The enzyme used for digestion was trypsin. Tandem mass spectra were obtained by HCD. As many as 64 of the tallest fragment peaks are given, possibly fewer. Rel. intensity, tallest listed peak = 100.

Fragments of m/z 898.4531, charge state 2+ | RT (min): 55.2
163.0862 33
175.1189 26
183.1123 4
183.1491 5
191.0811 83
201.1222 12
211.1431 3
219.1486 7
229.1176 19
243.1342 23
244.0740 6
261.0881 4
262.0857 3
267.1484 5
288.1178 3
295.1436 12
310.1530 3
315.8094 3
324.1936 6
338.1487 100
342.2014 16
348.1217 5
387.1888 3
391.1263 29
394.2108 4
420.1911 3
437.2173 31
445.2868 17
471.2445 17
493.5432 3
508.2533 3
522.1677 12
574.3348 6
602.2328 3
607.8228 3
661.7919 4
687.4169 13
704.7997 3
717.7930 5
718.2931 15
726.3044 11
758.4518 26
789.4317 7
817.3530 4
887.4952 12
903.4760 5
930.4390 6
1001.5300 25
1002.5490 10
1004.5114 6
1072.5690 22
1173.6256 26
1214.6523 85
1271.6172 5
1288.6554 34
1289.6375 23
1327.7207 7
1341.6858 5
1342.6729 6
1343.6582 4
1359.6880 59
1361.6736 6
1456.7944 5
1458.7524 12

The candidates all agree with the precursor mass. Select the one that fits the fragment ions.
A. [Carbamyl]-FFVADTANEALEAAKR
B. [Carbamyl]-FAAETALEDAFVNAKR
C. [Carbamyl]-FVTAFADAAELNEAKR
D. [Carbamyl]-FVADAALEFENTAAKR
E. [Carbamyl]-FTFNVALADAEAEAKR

Candidate A. Totals of matched b and y ions: 16 for A, 2 for B, 3 for C, 4 for D and 3 for E.

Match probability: 0.99
Explained peaks: 175.1189: y1 | 445.2868: y4 | 574.3348: y5 | 687.4169: y6 | 758.4518: y7 | 887.4952: y8 | 1001.5300: y9 | 1072.5690: y10 | 1173.6256: y11 | 1288.6554: y12 | 1359.6880: y13 | 1458.7524: y14 | 191.0811: b1 | 338.1487: b2 | 437.2173: b3 | 508.2533: b4 | 1271.6172: y12-NH3 | 1341.6858: y13-H2O | 1342.6729: y13-NH3 | 163.0862: a1 | 310.1530: a2 | 243.1342: int LE | 288.1178: int ADT | 387.1888: int VADT